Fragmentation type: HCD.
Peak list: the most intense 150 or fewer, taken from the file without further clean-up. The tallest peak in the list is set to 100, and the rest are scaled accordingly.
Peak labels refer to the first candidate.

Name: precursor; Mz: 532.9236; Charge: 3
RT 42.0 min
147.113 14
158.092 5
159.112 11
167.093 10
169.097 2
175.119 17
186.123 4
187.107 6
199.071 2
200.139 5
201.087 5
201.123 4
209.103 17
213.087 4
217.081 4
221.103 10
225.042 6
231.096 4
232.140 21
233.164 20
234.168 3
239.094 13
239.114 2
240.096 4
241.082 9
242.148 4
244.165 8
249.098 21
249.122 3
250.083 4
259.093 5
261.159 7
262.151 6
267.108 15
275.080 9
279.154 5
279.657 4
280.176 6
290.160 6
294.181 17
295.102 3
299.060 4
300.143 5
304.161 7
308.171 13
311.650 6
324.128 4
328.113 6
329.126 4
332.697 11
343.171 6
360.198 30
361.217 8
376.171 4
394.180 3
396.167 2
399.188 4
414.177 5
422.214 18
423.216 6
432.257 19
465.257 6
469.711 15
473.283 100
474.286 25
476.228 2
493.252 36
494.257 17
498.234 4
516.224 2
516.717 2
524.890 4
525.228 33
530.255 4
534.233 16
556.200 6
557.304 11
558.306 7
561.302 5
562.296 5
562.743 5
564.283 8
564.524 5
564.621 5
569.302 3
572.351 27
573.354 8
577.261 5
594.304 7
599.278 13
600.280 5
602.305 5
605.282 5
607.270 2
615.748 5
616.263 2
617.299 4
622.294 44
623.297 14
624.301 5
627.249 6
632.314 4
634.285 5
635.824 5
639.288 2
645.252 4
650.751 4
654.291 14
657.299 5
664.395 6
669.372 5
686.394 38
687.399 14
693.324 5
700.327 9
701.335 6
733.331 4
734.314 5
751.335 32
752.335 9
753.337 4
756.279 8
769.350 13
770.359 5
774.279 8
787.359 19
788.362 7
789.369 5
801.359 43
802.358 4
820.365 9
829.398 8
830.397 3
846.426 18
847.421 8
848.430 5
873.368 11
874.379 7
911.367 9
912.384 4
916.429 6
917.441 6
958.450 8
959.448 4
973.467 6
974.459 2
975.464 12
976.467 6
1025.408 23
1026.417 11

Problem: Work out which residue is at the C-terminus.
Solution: Arginine (R)

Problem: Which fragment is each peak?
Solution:
y1-NH3: 158.092
y1: 175.119
AE internal: 201.087
b2: 209.103
EE-CO internal: 231.096
y2: 232.140
EE-H2O internal: 241.082
LQ internal: 242.148
EE internal: 259.093
C(+57.02)N internal: 275.080
a3: 280.176
b3-H2O: 290.160
b3: 308.171
b6^2+: 311.650
y3-NH3: 343.171
y3: 360.198
b7^2+: 376.171
b4: 422.214
b4 iso1: 423.216
a5: 465.257
y4: 473.283
y4 iso1: 474.286
b5-NH3: 476.228
b5: 493.252
b5 iso1: 494.257
b10^2+: 562.743
y5: 572.351
y5 iso1: 573.354
b6: 622.294
b6 iso1: 623.297
b6 iso2: 624.301
y6-NH3: 669.372
y6: 686.394
y6 iso1: 687.399
b7-H2O: 733.331
b7-NH3: 734.314
b7: 751.335
b7 iso1: 752.335
b7 iso2: 753.337
y7-NH3: 829.398
y7-NH3 iso1: 830.397
y7: 846.426
b8: 911.367
y8: 975.464
y8 iso1: 976.467
b9: 1025.408
b9 iso1: 1026.417

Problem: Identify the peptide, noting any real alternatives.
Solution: HAVNAEEC(+57.02)NVLQGR
Estimated confidence: near certain, 99%
Close rivals: -